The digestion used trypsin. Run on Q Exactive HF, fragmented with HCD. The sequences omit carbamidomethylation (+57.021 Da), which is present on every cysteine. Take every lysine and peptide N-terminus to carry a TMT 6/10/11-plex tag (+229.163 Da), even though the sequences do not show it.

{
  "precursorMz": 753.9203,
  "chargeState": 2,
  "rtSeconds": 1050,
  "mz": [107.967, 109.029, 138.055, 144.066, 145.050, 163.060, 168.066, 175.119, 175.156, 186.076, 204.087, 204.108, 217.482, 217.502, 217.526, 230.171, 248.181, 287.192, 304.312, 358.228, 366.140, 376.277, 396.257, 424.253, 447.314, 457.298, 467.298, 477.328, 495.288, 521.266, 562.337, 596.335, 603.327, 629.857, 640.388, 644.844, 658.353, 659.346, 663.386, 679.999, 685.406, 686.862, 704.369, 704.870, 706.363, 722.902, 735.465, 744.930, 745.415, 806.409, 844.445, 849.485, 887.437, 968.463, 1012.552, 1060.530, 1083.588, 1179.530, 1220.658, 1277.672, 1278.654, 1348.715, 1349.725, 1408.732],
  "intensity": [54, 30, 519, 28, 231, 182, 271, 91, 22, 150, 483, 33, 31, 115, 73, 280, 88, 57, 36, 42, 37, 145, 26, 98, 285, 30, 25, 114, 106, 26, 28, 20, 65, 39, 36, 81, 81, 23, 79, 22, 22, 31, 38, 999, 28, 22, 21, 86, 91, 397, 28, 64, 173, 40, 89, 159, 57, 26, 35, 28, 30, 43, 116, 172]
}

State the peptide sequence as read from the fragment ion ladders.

Precursor: m/z 753.9203; charge: 2+; neutral mass: 1505.826 Da.

y ions: C-terminus first, starting mass water plus a proton (19.018):
y1 376.277: +357.259 = K(+229.16)
y2 447.314: +71.037 = A
y3 562.337: +115.023 = D
y4 663.386: +101.049 = T
y ion 849.485: +186.099 = possibly W, or S + V
y ion 1012.552: +163.067 = Y
y ion 1083.588: +71.036 = A
y ion 1220.658: +137.070 = H
Remainder from the last y ion to MH+: 286.18 = G with the terminal +229.16

b series from the N-terminal end, starting value H+ (1.007):
b1 287.192: +286.185 = G with the terminal +229.16
b2 424.253: +137.061 = H
b3 495.288: +71.035 = A
b4 658.353: +163.065 = Y
b ion 844.445: +186.092 = possibly W, or S + V
b ion 1060.530: +216.085 = possibly D + T, or E + S
From the final b ion to the whole peptide (MH+ minus water): 428.29 = possibly A + K(+229.16)

Result: GHAY{186.092}TDAK, incomplete where a mass is shown.

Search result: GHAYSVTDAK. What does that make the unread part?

- SV: calculated 186.100, observed 186.092
The peptide's calculated mass is 1505.824 Da.

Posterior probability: 0.99
Peak identities: y1 (376.277) | y2 (447.314) | y3 (562.337) | y4 (663.386) | y6 (849.485) | y7 (1012.552) | y8 (1083.588) | y9 (1220.658) | b1 (287.192) | b2 (424.253) | b3 (495.288) | b4 (658.353) | b6 (844.445) | b8 (1060.530) | a2 (396.257) | a3 (467.298) | p-NH3^2+ (745.415) | intact tag (230.171)